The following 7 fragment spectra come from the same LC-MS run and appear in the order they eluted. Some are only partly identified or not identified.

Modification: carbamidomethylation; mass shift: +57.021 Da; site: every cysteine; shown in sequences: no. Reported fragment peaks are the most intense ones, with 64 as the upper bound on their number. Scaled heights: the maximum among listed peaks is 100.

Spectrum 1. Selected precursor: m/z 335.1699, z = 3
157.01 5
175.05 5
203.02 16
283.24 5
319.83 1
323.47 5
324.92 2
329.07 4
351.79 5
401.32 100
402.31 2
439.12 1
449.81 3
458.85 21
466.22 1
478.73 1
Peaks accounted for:
m/z 283.24: y4 2+
m/z 351.79: y5 2+
m/z 401.32: y6 2+
m/z 458.85: y7 2+
m/z 203.02: b2
m/z 439.12: b4
m/z 157.01: y1-H2O
m/z 449.81: y7-H2O 2+
Putative peptide: SDVHVQYR
Confidence: 0.99
Bond coverage: 4 of 7
Stretches of unproven order: V5-R8

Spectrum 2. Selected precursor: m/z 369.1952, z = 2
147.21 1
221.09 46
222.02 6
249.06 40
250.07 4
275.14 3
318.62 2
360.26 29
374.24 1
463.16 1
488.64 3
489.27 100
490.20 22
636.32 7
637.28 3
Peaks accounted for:
m/z 147.21: y1
m/z 275.14: y3
m/z 374.24: y4
m/z 489.27: y5
m/z 636.32: y6
m/z 318.62: y6 2+
m/z 249.06: b2
m/z 463.16: b4
m/z 221.09: a2
m/z 360.26: p-H2O 2+
m/z 490.20: y5 iso1
m/z 637.28: y6 iso1
Putative peptide: TFDVGAK
Confidence: 0.95
Bond coverage: 5 of 6
Stretches of unproven order: G5-A6

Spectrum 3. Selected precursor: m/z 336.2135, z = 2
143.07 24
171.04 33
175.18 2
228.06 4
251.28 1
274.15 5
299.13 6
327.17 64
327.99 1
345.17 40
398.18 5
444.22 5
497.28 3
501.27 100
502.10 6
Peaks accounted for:
m/z 274.15: y2
m/z 345.17: y3
m/z 444.22: y4
m/z 501.27: y5
m/z 171.04: b2
m/z 228.06: b3
m/z 398.18: b5
m/z 497.28: b6
m/z 143.07: a2
m/z 299.13: a4
m/z 502.10: y5 iso1
Putative peptide: GLGVAVR
Confidence: 0.90
Bond coverage: 5 of 6
Stretches of unproven order: G1-L2

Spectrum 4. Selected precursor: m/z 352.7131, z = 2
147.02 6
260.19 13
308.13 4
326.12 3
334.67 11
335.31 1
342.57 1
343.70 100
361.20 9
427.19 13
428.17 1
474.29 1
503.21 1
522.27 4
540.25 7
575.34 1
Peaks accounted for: no ion series assigned
Putative peptide: not identified

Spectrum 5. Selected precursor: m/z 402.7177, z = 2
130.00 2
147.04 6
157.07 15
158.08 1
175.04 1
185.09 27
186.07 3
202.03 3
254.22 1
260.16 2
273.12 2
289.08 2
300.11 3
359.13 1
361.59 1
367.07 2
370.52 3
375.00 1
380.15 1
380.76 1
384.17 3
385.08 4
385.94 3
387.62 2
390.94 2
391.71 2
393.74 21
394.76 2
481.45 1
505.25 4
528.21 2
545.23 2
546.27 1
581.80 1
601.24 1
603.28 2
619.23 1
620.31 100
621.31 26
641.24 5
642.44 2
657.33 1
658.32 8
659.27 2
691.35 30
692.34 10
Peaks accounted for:
m/z 147.04: y1
m/z 260.16: y2
m/z 505.25: y4
m/z 620.31: y5
m/z 691.35: y6
m/z 185.09: b2
m/z 300.11: b3
m/z 545.23: b5
m/z 658.32: b6
m/z 641.24: b6-NH3
m/z 157.07: a2
m/z 393.74: p-H2O 2+
m/z 546.27: b5 iso1
m/z 621.31: y5 iso1
m/z 642.44: b6-NH3 iso1
m/z 659.27: b6 iso1
m/z 692.34: y6 iso1
Putative peptide: LADNMIK
Confidence: 0.95
Bond coverage: 5 of 6
Stretches of unproven order: N4-M5

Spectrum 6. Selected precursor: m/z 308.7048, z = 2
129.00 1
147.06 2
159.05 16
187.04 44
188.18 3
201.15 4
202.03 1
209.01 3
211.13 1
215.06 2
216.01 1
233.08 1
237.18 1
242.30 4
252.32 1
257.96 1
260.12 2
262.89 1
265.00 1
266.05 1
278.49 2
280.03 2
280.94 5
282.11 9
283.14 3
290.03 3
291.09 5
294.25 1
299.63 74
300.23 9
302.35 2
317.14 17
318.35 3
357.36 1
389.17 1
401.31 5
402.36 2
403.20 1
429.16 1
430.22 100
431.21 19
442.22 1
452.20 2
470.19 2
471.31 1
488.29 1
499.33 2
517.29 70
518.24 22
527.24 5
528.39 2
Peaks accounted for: no ion series assigned
Putative peptide: no peptide assigned

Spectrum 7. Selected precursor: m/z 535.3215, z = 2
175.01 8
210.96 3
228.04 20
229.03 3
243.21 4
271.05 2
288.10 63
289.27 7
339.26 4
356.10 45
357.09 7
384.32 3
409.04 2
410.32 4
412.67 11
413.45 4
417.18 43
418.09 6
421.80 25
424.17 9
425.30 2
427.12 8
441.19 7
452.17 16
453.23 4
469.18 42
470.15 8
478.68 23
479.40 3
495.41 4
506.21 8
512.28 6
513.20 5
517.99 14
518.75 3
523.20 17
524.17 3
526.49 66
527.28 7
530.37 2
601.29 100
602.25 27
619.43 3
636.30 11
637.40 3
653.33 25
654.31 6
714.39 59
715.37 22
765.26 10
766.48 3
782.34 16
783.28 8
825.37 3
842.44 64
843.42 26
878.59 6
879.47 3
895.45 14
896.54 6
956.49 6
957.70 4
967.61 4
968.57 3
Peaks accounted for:
m/z 175.01: y1
m/z 288.10: y2
m/z 417.18: y3
m/z 530.37: y4
m/z 601.29: y5
m/z 714.39: y6
m/z 842.44: y7
m/z 421.80: y7 2+
m/z 956.49: y8
m/z 478.68: y8 2+
m/z 228.04: b2
m/z 356.10: b3
m/z 469.18: b4
m/z 653.33: b6
m/z 782.34: b7
m/z 895.45: b8
m/z 825.37: y7-NH3
m/z 412.67: y7-H2O 2+
m/z 210.96: b2-NH3
m/z 452.17: b4-NH3
m/z 523.20: b5-NH3
m/z 636.30: b6-NH3
m/z 765.26: b7-NH3
m/z 441.19: a4
m/z 526.49: p-H2O 2+
m/z 357.09: b3 iso1
m/z 418.09: y3 iso1
m/z 453.23: b4-NH3 iso1
m/z 470.15: b4 iso1
m/z 524.17: b5-NH3 iso1
m/z 602.25: y5 iso1
m/z 637.40: b6-NH3 iso1
m/z 654.31: b6 iso1
m/z 715.37: y6 iso1
m/z 783.28: b7 iso1
m/z 843.42: y7 iso1
m/z 896.54: b8 iso1
Putative peptide: INQLALEIR
Confidence: 0.99
Bond coverage: 8 of 8
Stretches of unproven order: none

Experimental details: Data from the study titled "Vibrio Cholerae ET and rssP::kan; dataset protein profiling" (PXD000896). Organism(s): Vibrio cholerae. Pooled culture supernatants (20 µg protein) run on 10% Bis-Tris gel, cut into ten segments, reduced, alkylated, trypsin-digested; nanoLC-MS/MS on NanoAcquity with LTQ Orbitrap Velos, data-dependent top-15 acquisition. Experimental condition: strain: N16961 (El Tor O1); material: culture supernatant; genotype: wild type; medium: LB broth; fraction: gel segment 10. enzyme=trypsin. Which instrument? LTQ Orbitrap Velos. Expect fragment mass errors of up to 0.5 m/z.